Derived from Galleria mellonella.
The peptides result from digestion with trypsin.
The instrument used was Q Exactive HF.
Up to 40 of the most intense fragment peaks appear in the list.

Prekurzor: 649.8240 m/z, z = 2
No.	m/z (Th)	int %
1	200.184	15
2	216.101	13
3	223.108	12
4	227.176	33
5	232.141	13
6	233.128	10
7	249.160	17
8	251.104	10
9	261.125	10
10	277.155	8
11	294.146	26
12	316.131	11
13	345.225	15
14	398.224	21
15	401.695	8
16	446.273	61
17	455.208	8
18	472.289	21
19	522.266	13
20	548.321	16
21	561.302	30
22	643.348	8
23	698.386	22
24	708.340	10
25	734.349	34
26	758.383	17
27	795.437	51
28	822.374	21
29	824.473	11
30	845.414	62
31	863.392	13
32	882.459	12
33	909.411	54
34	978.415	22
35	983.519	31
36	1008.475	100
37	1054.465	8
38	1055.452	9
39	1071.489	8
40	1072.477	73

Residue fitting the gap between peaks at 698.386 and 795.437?
The spacing of 97.051 matches proline (P), whose residue mass is 97.053.

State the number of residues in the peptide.
Peptide length = 11 residues.

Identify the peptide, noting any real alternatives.
WETSPPEPVTR
How sure: 99%

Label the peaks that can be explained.
y4+ 472.289, y6+ +PE 698.386, y7+ +P 795.437, y7++ 398.224, y9+ +TS 983.519, b2+ +WE 316.131

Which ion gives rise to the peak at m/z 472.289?
The peak at m/z 472.289 belongs to y4+, i.e. the last 4 residues (PVTR), charge 1+.

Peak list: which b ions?
b2.